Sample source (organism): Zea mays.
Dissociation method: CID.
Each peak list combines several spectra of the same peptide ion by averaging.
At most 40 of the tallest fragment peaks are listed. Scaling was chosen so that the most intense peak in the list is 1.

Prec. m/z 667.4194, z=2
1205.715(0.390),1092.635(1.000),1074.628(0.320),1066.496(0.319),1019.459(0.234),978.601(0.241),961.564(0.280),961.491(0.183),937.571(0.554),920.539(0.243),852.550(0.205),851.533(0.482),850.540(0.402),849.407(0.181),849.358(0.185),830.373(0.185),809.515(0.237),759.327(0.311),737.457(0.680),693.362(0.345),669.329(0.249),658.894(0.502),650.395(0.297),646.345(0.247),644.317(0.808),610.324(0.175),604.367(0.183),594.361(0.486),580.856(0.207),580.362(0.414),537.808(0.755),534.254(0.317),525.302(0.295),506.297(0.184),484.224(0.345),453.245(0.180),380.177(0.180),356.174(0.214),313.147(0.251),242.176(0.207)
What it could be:
* KLNQILVQHIK [almost certain, 99%]
Mods: none | Elemental formula: C61H108N18O15 | Intensity explained: 47% | Residues the ladder does not order: L6-V7
Ion assignments:
y4	525.302
b9^2+	537.808
b10^2+	594.361
prec-NH3^2+	658.894
y6	737.457
b7	809.515
y7	850.540
b8-NH3	920.539
b8	937.571
y8-NH3	961.564
y8	978.601
b9	1074.628
y9	1092.635
y10	1205.715